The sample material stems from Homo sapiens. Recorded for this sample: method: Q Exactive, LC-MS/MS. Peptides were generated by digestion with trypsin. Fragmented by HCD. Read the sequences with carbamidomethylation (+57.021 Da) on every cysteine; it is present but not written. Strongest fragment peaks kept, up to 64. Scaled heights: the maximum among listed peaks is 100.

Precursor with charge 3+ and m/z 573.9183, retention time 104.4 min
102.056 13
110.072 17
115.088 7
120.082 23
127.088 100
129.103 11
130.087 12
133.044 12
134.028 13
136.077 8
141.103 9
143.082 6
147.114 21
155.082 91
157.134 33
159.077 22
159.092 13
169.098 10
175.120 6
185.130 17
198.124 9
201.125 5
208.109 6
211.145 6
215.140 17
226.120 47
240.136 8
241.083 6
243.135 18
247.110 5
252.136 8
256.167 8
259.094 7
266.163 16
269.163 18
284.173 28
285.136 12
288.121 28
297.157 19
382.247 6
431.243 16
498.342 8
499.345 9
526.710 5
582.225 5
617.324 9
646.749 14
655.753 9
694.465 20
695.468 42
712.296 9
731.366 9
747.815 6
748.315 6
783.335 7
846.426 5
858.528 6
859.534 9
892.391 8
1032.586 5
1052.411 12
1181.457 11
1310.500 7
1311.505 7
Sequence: GPAAIEECCN(deam)WFHK
Estimated probability: 99%
Modifications: deamidation on N10; Elemental formula: C75H106N20O23S2; Explained intensity: 76%; Backbone bonds with an ion: 10 of 13; Source protein: Glycogen debranching enzyme (AGL, P35573); Position in protein: 363-376; Protein's organism: Homo sapiens; Neutral mass: 1718.733 Da
Ion assignments:
  127.088 a2
  155.082 b2
  226.120 b3
  157.134 int AI-CO
  284.173 y2
  120.082 F immonium
  147.114 y1
  297.157 b4
  243.135 int IE
  269.163 a4
  185.130 int AI
  110.072 H immonium
  215.140 int IE-CO
  431.243 y3
  266.163 y2-H2O
  646.749 y9-H2O^2+
  102.056 E immonium
  159.092 W immonium
  130.087 y1-NH3
  133.044 C(cam) immonium
  285.136 int FH
  1052.411 y7
  129.103 y1-H2O
  1181.457 y8
  169.098 int PA
  141.103 int PA-CO
  198.124 a3
  617.324 y4
  712.296 y10^2+
  655.753 y9^2+
  256.167 int AAI
  240.136 int PAA
  259.094 int EE
  1311.505 y9 13C
  115.088 int AA-CO
  1310.500 y9
  783.335 y12^2+
  143.082 int AA
  241.083 int EE-H2O
  208.109 b3-H2O
  748.315 y11^2+ 13C
  747.815 y11^2+
  526.710 y7^2+
  582.225 y8-H2O^2+